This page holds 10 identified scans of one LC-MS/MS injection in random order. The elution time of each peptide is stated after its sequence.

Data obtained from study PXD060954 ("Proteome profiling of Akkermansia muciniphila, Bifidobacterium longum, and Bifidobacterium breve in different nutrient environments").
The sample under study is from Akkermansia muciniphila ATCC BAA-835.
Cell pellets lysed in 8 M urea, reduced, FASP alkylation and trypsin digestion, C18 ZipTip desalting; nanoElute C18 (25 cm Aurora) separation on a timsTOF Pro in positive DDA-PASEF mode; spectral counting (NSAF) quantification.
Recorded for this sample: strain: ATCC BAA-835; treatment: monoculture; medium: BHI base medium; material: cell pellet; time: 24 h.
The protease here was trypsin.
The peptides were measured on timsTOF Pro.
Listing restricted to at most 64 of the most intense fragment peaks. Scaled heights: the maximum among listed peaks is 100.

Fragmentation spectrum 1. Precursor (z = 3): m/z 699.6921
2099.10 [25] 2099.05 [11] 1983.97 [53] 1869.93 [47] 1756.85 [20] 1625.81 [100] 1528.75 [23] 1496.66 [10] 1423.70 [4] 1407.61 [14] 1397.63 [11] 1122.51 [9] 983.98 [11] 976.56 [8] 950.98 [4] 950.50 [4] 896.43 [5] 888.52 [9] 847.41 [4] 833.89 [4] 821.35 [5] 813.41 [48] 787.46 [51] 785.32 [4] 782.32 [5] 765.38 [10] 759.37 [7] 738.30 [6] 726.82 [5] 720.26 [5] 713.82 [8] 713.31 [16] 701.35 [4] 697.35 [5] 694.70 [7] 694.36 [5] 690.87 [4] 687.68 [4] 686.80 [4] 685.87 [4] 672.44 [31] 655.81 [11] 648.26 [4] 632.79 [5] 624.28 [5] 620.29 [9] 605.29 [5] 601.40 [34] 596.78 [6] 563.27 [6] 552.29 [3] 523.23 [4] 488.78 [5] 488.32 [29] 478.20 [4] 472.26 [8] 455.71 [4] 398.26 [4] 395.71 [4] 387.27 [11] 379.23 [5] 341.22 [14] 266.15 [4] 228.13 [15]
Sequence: INLMPHASEESTDALTVLR (confidence 99%)
Assigned peaks: y3+ +VLR = 387.27, y4+ +T = 488.32, y5+ +L = 601.40, y6+ +A = 672.44, y7+ +D = 787.46, y8+ +T = 888.52, y14+ = 1528.75, y15+ +P = 1625.81, y15++ = 813.41, y16+ +M = 1756.85, y17+ +L = 1869.93, y18+ +N = 1983.97, b2+ +IN = 228.13, b3+ +L = 341.22, b4+ +M = 472.26, b10+ = 1122.51, b11++ +S = 605.29, b12++ +T = 655.81, b13++ +D = 713.31, b14+ +A = 1496.66, y18-NH3++ = 983.98, b5-NH3+ = 552.29, b8-NH3+ = 847.41, b11-NH3++ = 596.78, b13-H2O+ = 1407.61, b17-H2O++ = 896.43
tR = 19.5 min

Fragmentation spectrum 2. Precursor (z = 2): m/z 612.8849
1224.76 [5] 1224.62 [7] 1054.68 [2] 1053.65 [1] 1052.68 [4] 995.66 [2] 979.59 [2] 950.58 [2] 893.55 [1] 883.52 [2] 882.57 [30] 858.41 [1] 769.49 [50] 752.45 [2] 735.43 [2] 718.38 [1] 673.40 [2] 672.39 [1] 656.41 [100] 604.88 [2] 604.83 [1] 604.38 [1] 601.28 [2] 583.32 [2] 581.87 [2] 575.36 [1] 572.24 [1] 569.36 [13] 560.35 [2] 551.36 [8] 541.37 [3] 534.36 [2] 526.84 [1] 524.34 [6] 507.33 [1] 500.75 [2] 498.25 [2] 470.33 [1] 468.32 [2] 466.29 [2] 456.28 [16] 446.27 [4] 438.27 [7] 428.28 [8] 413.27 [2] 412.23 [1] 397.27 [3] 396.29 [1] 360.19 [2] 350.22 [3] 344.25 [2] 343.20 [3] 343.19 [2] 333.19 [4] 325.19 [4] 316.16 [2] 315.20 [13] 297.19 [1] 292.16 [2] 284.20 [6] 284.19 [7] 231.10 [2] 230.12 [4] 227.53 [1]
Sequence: TAGLLLPLLSAR (confidence 99%)
Assigned peaks: y3+ +SAR = 333.19, y4+ +L = 446.27, y6+ +PL = 656.41, y7+ +L = 769.49, y8+ +L = 882.57, y9+ +L = 995.66, y10+ +G = 1052.68, y10++ = 526.84, b3+ +TAG = 230.12, b5+ +LL = 456.28, b6+ +L = 569.36, y3-NH3+ = 316.16, b4-H2O+ = 325.19, b5-H2O+ = 438.27, b6-H2O+ = 551.36, a5+ = 428.28, a6+ = 541.37, precursor+ = 1224.76
tR = 25.4 min

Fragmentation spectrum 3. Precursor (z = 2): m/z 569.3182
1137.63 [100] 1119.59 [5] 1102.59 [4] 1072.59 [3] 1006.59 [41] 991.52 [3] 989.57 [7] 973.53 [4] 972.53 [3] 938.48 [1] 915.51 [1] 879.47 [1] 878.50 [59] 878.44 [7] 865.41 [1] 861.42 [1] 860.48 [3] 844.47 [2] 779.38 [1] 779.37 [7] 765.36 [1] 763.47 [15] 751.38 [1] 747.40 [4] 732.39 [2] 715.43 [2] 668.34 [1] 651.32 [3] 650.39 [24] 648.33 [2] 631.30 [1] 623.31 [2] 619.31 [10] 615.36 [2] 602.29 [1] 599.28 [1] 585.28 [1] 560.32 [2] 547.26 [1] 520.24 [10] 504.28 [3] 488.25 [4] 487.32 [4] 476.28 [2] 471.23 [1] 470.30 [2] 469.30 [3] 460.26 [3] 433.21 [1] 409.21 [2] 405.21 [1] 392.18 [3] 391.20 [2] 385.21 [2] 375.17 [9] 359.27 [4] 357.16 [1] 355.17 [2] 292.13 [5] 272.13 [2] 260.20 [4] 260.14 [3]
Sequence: MKDIYQVIK (confidence 99%)
Assigned peaks: y2+ +IK = 260.20, y3+ +V = 359.27, y4+ +Q = 487.32, y5+ +Y = 650.39, y6+ +I = 763.47, y7+ +D = 878.50, y8+ +K = 1006.59, b2+ +MK = 260.14, b3+ +D = 375.17, b4+ +I = 488.25, b5+ +Y = 651.32, b6+ +Q = 779.38, b7+ +V = 878.44, b8+ +I = 991.52, y4-NH3+ = 470.30, y7-H2O+ = 860.48, y8-NH3+ = 989.57, b3-H2O+ = 357.16, b4-NH3+ = 471.23, b7-NH3+ = 861.42, a4+ = 460.26, a6+ = 751.38, precursor-H2O++ = 560.32, precursor+ = 1137.63, YQ internal = 292.13, YQV internal = 391.20, DIY internal = 392.18, IYQ internal = 405.21, IYQV internal = 504.28, DIYQ internal = 520.24
tR = 14.5 min

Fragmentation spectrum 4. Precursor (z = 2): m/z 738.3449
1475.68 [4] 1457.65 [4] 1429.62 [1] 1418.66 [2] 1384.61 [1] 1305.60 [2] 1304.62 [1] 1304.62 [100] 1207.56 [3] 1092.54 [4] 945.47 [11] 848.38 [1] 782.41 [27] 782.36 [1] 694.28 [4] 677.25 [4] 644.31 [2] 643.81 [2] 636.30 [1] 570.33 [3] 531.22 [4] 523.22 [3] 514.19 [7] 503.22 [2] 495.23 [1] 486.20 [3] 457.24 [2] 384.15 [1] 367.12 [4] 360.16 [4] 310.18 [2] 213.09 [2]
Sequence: GNPDFYPDIFYK (confidence 99%)
Assigned peaks: y2+ +YK = 310.18, y3+ +F = 457.24, y4+ +I = 570.33, y6+ +PD = 782.41, y7+ +Y = 945.47, y8+ +F = 1092.54, y9+ +D = 1207.56, y10+ +P = 1304.62, y11+ +N = 1418.66, b4+ = 384.15, b5+ +F = 531.22, b6+ +Y = 694.28, y10-H2O++ = 643.81, y10-NH3++ = 644.31, b4-NH3+ = 367.12, b5-NH3+ = 514.19, b6-NH3+ = 677.25, a5+ = 503.22, precursor+ = 1475.68, PDF internal = 360.16, PDFY internal = 523.22, PDIFY internal = 636.30
tR = 21.2 min

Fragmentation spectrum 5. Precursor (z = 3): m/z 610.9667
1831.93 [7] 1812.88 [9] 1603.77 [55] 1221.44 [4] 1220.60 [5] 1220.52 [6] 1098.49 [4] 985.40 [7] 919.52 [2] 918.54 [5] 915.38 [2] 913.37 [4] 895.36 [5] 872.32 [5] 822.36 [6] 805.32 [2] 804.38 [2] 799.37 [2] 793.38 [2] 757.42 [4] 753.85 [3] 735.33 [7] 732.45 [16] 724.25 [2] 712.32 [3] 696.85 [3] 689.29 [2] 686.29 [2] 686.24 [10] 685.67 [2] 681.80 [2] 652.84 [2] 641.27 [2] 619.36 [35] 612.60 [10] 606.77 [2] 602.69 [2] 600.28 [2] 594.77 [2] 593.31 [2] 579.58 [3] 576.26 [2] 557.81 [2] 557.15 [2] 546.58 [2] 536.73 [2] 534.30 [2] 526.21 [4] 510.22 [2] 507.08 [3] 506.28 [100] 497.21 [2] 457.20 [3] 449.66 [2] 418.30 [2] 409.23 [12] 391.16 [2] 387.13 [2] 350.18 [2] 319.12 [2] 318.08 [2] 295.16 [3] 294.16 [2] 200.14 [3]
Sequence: QVPDSPEC(+57.02)WLIPPHR (confidence 99%)
Assigned peaks: y3+ +PHR = 409.23, y4+ +P = 506.28, y5+ +I = 619.36, y6+ +L = 732.45, y7+ +W = 918.54, y10++ +PEC(+57.02) = 652.84, y12++ +DS = 753.85, y13+ +P = 1603.77, b8+ = 913.37, y2-NH3+ = 295.16, y13-H2O++ = 793.38, b5-NH3+ = 510.22, b7-H2O+ = 735.33, b8-H2O+ = 895.36, a2+ = 200.14, PEC(+57.02) internal = 387.13, PDSPE internal = 526.21, PDSPEC(+57.02) internal = 686.24, PEC(+57.02)WL internal = 686.29
tR = 19.3 min

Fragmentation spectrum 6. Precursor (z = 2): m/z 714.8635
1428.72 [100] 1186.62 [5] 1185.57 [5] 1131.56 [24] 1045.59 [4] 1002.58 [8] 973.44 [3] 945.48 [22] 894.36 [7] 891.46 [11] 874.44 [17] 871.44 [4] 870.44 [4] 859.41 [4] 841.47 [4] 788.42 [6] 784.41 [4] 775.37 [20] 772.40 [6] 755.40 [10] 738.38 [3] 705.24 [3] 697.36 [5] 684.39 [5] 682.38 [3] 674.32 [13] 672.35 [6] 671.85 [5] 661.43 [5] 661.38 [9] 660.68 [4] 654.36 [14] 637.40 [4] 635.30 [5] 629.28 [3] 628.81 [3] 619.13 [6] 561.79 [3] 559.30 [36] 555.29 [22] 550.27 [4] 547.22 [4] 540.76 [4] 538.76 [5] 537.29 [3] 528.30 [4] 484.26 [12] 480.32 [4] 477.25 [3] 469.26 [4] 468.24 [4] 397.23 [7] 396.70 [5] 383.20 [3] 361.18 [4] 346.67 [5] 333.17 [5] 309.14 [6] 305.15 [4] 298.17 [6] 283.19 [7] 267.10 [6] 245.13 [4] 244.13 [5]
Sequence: SPLWAVTDPWTR (confidence 99%)
Assigned peaks: y4+ = 559.30, y5+ +D = 674.32, y6+ +T = 775.37, y7+ +V = 874.44, y8+ +A = 945.48, y9+ +W = 1131.56, b3+ +SPL = 298.17, b4+ +W = 484.26, b5+ +A = 555.29, b6+ +V = 654.36, b7+ +T = 755.40, b8+ +D = 870.44, b5-H2O+ = 537.29, precursor+ = 1428.72, b8+ 13C = 871.44
tR = 22.5 min

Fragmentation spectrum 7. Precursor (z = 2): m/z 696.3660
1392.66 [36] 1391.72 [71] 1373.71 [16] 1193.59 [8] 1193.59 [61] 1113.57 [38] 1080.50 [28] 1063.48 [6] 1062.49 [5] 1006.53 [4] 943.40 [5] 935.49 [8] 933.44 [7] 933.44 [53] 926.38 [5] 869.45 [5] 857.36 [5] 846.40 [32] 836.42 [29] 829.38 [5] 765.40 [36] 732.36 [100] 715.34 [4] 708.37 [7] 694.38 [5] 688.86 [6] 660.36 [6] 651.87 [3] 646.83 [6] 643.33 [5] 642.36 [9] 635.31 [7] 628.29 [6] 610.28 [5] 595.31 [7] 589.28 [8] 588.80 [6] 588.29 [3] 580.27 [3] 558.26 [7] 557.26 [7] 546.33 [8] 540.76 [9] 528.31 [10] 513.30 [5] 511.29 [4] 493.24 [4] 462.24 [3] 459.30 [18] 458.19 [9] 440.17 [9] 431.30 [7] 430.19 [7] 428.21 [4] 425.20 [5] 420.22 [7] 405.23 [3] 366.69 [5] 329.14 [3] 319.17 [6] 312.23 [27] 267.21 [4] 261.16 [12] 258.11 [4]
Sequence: VVLFSNPNTTSGR (confidence 99%)
Assigned peaks: y3+ +SGR = 319.17, y4+ +T = 420.22, y6+ +NT = 635.31, y7+ +P = 732.36, y7++ = 366.69, y8+ +N = 846.40, y9+ +S = 933.44, y10+ +F = 1080.50, y10++ = 540.76, y11+ +L = 1193.59, y12++ +V = 646.83, b3+ +VVL = 312.23, b4+ +F = 459.30, b5+ +S = 546.33, b6+ +N = 660.36, y7-NH3+ = 715.34, y8-NH3+ = 829.38, y10-H2O+ = 1062.49, y10-NH3+ = 1063.48, y11-H2O++ = 588.29, b5-H2O+ = 528.31, b6-H2O+ = 642.36, a4+ = 431.30, precursor+ = 1391.72, LF internal = 261.16, LFSN internal = 462.24
tR = 15.4 min

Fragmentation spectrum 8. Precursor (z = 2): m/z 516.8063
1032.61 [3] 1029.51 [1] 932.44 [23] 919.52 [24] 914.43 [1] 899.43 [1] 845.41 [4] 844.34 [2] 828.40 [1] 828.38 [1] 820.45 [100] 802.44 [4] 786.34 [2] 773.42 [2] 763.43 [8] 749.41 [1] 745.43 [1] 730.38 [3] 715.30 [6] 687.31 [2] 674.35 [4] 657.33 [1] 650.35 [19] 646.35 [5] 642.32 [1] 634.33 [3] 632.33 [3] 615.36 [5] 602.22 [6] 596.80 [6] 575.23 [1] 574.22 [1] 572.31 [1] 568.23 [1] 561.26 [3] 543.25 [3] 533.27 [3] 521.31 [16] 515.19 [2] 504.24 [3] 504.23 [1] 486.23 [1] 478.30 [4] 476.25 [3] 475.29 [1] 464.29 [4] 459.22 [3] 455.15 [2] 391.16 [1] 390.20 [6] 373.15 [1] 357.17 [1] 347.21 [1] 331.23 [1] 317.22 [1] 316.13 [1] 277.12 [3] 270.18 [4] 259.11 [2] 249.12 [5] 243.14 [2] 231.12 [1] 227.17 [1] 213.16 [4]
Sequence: IVGLEGFGIK (confidence 99%)
Assigned peaks: y3+ +GIK = 317.22, y4+ +F = 464.29, y5+ +G = 521.31, y6+ +E = 650.35, y7+ +L = 763.43, y8+ +G = 820.45, y9+ +V = 919.52, b2+ +IV = 213.16, b3+ +G = 270.18, b8+ = 773.42, y6-H2O+ = 632.33, y7-H2O+ = 745.43, y8-H2O+ = 802.44, precursor+ = 1032.61
Probably co-isolated: ILEFISDDHFLAK (3+), giving b2+ = 227.17, y3+ = 331.23, y4+ = 478.30, y5+ = 615.36, y6+ = 730.38, y7+ = 845.41, y8+ = 932.44
tR = 20.7 min

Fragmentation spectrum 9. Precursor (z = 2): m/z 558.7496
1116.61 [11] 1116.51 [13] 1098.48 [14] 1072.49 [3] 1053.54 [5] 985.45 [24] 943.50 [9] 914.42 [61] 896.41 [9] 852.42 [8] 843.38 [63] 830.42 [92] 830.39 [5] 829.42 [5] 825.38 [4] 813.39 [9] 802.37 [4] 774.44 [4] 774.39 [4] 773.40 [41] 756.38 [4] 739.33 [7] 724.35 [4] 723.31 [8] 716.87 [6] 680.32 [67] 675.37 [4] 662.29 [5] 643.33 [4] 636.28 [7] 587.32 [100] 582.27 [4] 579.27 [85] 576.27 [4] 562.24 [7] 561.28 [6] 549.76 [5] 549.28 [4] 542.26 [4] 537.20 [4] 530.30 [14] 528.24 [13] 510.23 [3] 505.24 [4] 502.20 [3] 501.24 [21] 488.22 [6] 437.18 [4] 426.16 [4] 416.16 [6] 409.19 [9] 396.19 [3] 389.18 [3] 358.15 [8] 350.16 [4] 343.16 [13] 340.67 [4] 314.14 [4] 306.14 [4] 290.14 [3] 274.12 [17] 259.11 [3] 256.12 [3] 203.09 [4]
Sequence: MAAYTPC(+57.02)FR (confidence 99%)
Assigned peaks: y4+ = 579.27, y4++ = 290.14, y5+ +T = 680.32, y6+ +Y = 843.38, y7+ +A = 914.42, y8+ +A = 985.45, b2+ +MA = 203.09, b3+ +A = 274.12, b4+ +Y = 437.18, y4-NH3+ = 562.24, y6-H2O+ = 825.38, y7-H2O+ = 896.41, b3-H2O+ = 256.12, a4+ = 409.19, AAY internal = 306.14
Probably co-isolated: GDIGWGNQIR (2+), giving b4+ = 343.16, y4+ = 530.30, y5+ = 587.32, y6+ = 773.40, y7+ = 830.42, y8+ = 943.50
tR = 14.6 min

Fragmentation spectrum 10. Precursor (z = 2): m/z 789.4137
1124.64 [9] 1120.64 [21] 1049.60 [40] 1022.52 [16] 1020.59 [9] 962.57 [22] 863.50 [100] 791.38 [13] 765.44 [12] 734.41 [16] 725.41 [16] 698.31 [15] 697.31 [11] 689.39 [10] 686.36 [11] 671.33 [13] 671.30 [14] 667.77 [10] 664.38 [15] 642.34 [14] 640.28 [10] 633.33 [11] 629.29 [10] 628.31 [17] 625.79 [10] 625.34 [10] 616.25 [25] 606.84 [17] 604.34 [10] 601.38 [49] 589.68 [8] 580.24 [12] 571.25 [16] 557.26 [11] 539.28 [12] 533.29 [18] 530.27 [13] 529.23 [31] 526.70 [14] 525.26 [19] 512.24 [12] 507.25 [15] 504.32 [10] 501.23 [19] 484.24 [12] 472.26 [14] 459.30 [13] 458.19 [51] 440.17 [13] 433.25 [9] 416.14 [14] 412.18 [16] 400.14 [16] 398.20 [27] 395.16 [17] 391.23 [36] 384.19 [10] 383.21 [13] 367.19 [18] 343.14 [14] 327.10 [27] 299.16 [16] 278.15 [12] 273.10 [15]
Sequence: GDLGDASVVYPLLMK (confidence 99%)
Assigned peaks: y2+ +MK = 278.15, y3+ +L = 391.23, y4+ +L = 504.32, y7+ +VYP = 863.50, y8+ +V = 962.57, y9+ +S = 1049.60, y10+ +A = 1120.64, b5+ = 458.19, b6+ +A = 529.23, b7+ +S = 616.25, b8-H2O+ = 697.31, a6+ = 501.23
tR = 22.9 min